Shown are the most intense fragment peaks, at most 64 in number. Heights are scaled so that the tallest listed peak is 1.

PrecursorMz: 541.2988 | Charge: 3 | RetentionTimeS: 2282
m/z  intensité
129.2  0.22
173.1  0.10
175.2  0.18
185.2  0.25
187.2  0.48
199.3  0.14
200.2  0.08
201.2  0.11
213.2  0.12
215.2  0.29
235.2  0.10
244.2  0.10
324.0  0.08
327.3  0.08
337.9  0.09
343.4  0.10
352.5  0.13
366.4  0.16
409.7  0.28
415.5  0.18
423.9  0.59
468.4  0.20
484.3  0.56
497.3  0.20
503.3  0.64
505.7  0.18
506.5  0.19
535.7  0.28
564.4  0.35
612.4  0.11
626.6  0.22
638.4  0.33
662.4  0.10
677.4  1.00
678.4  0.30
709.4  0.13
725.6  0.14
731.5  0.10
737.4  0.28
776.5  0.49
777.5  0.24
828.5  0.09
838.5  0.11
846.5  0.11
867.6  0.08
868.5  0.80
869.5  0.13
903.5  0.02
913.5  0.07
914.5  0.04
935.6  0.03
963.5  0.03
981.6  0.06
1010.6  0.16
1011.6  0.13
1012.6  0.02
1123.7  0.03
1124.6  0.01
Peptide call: DGPTKLPHVLNFQR
How sure: very strong, 99%
Alternative assignments: n/a
Modifications: none
Chemical formula: C73H116N22O20
Calculated mass: 1620.8736 Da
Explained intensity: 53%
Precursor neutral mass: 1620.875 Da
Ions assigned: 175.2 (y1), 564.4 (y4), 677.4 (y5), 776.5 (y6), 913.5 (y7), 1010.6 (y8), 505.7 (y8^2+), 337.9 (y8^3+), 1123.7 (y9), 626.6 (y10^2+), 725.6 (y12^2+), 484.3 (y12^3+), 503.3 (y13^3+), 173.1 (b2), 612.4 (b6), 709.4 (b7), 846.5 (b8), 423.9 (b8^2+), 828.5 (b8-18), 535.7 (p-18^3+), 678.4 (y5 isotope), 777.5 (y6 isotope), 914.5 (y7 isotope), 1011.6 (y8 isotope), 1124.6 (y9 isotope)

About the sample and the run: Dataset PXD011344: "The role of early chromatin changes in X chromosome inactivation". Species sampled: Mus musculus. Recorded for this sample: strain: TX1072 female embryonic stem cell line or derived clone; material: embryonic stem cell nuclear extract; extract: anti-FLAG immunoprecipitation, on-bead digest. Protein cleavage by trypsin. The instrument was Orbitrap Fusion, and the fragmentation method was HCD. Fragments were measured at unit resolution, so match them within 0.5 m/z.